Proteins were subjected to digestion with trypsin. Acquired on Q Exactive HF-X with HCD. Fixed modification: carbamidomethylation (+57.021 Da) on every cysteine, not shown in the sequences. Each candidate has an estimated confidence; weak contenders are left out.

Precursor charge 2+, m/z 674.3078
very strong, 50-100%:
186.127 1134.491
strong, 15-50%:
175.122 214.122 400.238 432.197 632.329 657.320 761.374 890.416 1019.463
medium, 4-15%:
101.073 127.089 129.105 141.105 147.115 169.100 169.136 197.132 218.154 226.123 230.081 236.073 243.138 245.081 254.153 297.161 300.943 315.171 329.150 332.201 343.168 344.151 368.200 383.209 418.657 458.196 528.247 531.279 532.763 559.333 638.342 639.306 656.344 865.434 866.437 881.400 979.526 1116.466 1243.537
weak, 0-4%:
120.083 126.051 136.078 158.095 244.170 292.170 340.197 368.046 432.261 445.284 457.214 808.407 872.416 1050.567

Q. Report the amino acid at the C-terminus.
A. R, arginine.

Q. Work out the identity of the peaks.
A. 175.12 [y1]; 400.24 [y4]; 531.28 [y5]; 632.33 [y6]; 761.37 [y7]; 890.42 [y8]; 1019.46 [y9]; 1134.49 [y10]; 214.12 [b2]; 329.15 [b3]; 458.20 [b4]; 158.10 [y1-NH3]; 383.21 [y4-NH3]; 186.13 [a2]; 226.12 [int(PGA)]; 245.08 [int(DE)]; 344.15 [int(VDE)]

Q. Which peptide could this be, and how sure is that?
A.
1. NVDEEETMPGAR - 99%

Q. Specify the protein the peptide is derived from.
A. 4-hydroxy-tetrahydrodipicolinate reductase (dapB, A0A291KI08, Brochothrix thermosphacta), residues 186 to 197.